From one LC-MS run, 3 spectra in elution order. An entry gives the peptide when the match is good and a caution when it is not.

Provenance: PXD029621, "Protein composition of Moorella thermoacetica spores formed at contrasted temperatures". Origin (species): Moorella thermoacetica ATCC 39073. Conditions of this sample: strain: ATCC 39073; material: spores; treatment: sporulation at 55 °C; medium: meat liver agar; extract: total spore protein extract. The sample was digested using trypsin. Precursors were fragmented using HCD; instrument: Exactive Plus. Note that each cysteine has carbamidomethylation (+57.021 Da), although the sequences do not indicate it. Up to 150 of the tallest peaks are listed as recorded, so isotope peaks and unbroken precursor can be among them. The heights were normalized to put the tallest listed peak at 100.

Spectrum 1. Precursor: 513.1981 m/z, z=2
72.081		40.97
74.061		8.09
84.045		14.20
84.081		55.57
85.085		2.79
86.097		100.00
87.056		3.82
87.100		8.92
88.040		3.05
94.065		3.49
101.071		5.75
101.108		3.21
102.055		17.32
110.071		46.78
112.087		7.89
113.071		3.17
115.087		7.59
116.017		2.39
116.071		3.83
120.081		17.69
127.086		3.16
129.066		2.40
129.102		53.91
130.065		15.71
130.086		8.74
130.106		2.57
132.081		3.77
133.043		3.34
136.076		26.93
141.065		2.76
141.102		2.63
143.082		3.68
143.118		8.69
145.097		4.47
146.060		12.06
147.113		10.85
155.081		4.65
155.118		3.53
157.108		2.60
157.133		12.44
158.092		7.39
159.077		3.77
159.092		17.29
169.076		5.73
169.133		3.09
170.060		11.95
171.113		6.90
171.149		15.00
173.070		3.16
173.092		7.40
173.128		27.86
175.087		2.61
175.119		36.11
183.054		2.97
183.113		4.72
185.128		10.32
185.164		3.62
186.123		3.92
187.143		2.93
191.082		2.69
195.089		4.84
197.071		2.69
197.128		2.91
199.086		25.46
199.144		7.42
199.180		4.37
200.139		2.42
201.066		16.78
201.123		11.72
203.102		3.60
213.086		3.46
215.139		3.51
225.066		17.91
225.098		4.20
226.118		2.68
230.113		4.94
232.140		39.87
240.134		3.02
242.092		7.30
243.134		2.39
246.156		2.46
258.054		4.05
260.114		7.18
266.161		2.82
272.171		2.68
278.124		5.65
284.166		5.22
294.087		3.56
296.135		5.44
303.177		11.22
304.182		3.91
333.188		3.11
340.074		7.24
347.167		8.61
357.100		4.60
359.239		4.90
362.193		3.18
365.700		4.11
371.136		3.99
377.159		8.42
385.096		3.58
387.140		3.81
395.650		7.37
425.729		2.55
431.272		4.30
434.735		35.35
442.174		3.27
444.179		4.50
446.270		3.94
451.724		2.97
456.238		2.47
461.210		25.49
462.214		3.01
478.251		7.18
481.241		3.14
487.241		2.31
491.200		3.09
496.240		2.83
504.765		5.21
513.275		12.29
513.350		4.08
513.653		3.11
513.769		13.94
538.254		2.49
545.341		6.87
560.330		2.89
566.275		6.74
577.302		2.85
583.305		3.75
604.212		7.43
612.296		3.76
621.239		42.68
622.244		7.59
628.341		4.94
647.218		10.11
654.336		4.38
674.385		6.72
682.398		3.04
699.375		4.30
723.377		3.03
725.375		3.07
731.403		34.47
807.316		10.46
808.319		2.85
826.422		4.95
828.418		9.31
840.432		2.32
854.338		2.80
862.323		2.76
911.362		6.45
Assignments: -
Possible peptides: none found

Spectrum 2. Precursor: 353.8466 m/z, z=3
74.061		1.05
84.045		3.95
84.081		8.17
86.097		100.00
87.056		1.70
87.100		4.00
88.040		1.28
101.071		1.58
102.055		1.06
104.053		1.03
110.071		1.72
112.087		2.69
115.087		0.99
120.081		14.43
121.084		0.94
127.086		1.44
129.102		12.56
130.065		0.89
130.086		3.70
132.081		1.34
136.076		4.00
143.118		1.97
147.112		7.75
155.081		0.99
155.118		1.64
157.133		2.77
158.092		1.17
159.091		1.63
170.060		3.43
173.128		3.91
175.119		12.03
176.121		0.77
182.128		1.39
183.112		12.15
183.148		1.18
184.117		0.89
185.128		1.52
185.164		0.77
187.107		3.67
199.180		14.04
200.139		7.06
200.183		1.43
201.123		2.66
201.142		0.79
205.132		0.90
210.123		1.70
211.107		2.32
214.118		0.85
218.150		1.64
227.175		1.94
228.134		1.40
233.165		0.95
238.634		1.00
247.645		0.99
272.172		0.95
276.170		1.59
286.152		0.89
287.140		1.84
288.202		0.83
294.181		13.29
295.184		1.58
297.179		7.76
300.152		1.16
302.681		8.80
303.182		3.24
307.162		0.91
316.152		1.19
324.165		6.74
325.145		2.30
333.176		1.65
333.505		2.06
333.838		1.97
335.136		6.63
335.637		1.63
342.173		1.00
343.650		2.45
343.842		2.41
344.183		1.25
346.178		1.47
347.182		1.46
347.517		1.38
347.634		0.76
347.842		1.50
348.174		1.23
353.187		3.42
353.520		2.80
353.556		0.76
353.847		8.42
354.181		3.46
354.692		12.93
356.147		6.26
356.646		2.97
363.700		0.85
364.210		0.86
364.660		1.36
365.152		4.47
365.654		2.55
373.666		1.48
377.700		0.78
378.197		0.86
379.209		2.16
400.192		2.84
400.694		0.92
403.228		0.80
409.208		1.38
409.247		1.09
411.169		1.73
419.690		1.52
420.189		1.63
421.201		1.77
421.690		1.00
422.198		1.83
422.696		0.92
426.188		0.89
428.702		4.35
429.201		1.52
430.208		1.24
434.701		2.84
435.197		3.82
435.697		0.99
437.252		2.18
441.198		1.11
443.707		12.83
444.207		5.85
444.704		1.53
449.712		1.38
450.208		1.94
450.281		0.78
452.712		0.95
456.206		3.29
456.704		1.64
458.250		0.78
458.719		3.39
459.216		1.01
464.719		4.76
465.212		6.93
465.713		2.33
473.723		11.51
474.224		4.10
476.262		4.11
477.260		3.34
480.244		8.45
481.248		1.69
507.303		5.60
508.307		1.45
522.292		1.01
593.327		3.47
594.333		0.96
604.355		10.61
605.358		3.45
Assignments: -
Possible peptides: none found

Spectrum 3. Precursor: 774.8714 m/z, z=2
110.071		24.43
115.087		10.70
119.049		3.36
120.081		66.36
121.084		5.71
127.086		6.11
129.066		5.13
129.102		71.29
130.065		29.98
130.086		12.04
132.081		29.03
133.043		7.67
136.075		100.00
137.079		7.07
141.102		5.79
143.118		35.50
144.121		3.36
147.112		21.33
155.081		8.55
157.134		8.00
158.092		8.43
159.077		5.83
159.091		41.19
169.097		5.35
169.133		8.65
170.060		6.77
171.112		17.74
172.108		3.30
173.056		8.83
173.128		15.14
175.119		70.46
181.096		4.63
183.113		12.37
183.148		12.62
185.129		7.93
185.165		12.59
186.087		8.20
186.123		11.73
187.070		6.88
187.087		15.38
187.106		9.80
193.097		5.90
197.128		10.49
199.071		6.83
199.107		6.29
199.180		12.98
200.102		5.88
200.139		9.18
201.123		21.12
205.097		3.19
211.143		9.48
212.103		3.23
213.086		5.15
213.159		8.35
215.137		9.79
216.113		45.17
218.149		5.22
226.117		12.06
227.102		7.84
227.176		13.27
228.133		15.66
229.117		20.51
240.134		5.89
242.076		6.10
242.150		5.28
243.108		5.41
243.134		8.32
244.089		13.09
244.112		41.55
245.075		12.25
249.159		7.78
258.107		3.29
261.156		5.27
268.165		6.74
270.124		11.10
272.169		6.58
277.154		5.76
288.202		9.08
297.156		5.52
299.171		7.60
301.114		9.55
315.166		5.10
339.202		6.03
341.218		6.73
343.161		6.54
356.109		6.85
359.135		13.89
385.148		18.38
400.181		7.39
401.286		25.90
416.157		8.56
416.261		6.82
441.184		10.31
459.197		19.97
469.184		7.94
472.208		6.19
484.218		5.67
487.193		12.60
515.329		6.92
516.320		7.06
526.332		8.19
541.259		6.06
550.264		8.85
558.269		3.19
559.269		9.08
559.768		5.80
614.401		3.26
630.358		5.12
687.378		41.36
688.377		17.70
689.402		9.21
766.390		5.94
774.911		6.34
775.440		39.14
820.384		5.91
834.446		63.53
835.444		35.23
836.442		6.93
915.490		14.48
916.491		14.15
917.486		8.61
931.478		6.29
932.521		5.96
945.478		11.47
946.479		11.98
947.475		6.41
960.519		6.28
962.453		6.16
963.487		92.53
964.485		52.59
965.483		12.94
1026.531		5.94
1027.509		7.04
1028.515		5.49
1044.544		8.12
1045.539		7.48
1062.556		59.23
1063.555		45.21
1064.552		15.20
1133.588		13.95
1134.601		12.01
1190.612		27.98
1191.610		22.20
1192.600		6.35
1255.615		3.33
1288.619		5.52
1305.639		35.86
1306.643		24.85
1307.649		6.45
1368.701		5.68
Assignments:
129.102 y1-H2O
130.086 y1-NH3
147.112 y1
159.091 Imm-W
216.113 a2
359.135 b3
1190.612 y9
1191.610 y9 M+1
1288.619 y10-NH3
1305.639 y10
1306.643 y10 M+1
1307.649 y10 M+2
Possible peptides:
1. GWDIPRM[Oxidation]RENMK [15%]
2. GWDIPRMRENM[Oxidation]K [10%]
Positional isomers that this scan does not fully resolve.